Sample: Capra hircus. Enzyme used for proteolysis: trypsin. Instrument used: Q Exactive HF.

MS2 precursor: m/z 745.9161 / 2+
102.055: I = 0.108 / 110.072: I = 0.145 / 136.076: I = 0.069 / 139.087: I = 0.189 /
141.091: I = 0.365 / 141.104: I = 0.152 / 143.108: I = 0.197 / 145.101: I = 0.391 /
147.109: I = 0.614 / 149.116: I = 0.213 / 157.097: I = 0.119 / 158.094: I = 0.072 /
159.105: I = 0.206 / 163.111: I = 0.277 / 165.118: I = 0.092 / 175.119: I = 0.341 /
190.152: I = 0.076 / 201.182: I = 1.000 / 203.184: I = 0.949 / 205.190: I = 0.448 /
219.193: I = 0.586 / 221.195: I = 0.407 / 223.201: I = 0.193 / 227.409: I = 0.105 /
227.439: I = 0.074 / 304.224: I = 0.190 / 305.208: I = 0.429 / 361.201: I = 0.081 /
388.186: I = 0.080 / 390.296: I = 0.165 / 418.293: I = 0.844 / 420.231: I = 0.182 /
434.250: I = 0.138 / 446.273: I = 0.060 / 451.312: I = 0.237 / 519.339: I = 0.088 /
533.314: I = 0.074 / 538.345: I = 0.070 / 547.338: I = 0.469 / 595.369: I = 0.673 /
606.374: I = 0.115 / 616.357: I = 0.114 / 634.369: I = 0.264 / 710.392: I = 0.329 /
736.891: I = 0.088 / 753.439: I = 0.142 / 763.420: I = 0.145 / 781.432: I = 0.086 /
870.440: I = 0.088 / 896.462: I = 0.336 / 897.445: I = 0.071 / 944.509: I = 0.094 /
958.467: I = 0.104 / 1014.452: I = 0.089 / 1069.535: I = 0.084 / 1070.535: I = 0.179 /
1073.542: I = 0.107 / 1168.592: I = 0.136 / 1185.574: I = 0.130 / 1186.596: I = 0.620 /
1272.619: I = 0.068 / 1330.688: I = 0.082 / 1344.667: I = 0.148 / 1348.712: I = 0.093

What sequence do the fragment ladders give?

The precursor, m/z 745.9161 with charge state 2+, has neutral mass 1489.818 Da.

From the C-terminus, the y series, with water plus one proton (19.018) as its origin:
y1 451.312: +432.294 = K(+304.21)
y2 538.345: +87.033 = S
y3 595.369: +57.024 = G
y4 710.392: +115.023 = maybe D
y6 944.509: +234.117 = a gap, perhaps A + Y, or F + S, or H + P
y7 1073.542: +129.033 = E
Step from the last y ion to MH+: 417.28 = L/I with the terminal +304.21

Reading the b ions from the N-terminus, with a proton (1.007) as the start:
b1 418.293: +417.286 = L/I with the terminal +304.21
b2 547.338: +129.045 = E
b3 634.369: +87.031 = S
b4 781.432: +147.063 = F
b5 896.462: +115.030 = maybe D
Step from the final b ion to the whole peptide (MH+ - H2O): 576.35 = unidentified residues

The steps fix (itraq8)-LESF[gap 115.030]GSK(itraq8), where a mass stands for residues that they leave open. L is written for L/I.

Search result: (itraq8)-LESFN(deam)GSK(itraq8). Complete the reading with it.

115.030 Da is N(deam), whose residues add up to 115.027.
The peptide's calculated mass is 1489.824 Da.

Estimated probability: 99%
Fragment matches: imm. E (102.055) | cleaved tag (305.208) | a1 (390.296) | b1 (418.293) | y5-H2O++ (420.231) | y1 (451.312) | a2 (519.339) | y2 (538.345) | b2 (547.338) | y3 (595.369) | a3 (606.374) | b3-H2O (616.357) | b3 (634.369) | y4 (710.392) | a4 (753.439) | b4-H2O (763.420) | b4 (781.432) | b5 (896.462) | y6 (944.509) | y7 (1073.542)